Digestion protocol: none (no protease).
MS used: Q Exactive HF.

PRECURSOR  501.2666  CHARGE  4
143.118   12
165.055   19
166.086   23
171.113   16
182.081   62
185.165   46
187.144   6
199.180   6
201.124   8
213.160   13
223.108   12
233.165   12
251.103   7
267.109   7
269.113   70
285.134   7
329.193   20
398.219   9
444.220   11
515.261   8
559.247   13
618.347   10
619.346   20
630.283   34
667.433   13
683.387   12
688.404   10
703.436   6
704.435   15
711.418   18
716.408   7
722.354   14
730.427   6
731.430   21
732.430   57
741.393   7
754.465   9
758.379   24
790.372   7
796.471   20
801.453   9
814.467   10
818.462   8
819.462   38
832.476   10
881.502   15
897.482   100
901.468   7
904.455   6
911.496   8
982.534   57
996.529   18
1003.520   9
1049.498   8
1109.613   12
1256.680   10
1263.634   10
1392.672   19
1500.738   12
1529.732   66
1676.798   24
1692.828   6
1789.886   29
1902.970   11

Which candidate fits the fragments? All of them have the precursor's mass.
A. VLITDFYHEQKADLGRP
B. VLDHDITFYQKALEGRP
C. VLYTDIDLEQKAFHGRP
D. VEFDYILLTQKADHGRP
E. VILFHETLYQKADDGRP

E: VILFHETLYQKADDGRP. Matched ions (b and y): 5 for A, 4 for B, 4 for C, 3 for D and 13 for E.

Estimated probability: 0.99
Assigned peaks:
329.193	y3
444.220	y4
559.247	y5
630.283	y6
758.379	y7
1049.498	y9
1263.634	y11
1392.672	y12
1529.732	y13
1676.798	y14
1789.886	y15
1902.970	y16
213.160	b2
185.165	a2
398.219	LFH internal